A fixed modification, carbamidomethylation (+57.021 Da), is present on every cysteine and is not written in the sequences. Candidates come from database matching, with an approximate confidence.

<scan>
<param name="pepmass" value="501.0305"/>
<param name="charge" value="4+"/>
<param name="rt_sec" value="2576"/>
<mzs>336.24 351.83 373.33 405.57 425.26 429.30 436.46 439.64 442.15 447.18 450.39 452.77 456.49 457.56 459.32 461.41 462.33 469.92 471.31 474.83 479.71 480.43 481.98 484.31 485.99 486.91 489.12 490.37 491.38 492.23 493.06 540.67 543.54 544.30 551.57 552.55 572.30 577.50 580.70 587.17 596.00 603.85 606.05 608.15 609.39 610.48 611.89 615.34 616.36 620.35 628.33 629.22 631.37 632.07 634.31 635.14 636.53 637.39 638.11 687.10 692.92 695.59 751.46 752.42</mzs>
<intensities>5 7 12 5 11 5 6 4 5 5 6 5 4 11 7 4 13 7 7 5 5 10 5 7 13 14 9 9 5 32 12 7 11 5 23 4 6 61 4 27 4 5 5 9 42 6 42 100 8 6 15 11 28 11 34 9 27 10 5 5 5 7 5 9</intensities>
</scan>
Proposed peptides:
1. TGNTDKLGLENIGLKANSR, 99%
Mods: none; Theoretical neutral mass: 2000.0651 Da; Mass error: +13.9 ppm; Matched intensity: 29%; Observed mass: 2000.093 Da
Marked peaks:
* 447.18 = y(4)
* 373.33 = y(7)++
* 486.91 = y(9)++
* 551.57 = y(10)++
* 608.15 = y(11)++
* 636.53 = y(12)++
* 615.34 = y(17)+++
* 634.31 = y(18)+++
* 489.12 = b(5)

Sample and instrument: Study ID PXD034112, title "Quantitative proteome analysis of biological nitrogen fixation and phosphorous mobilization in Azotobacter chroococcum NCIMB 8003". Sample conditions: organism: Azotobacter chroococcum; strain: NCIMB 8003; material: cells. Proteolysis: trypsin. Data were collected with CID fragmentation on Orbitrap Fusion. Fragment tolerance: 0.5 m/z.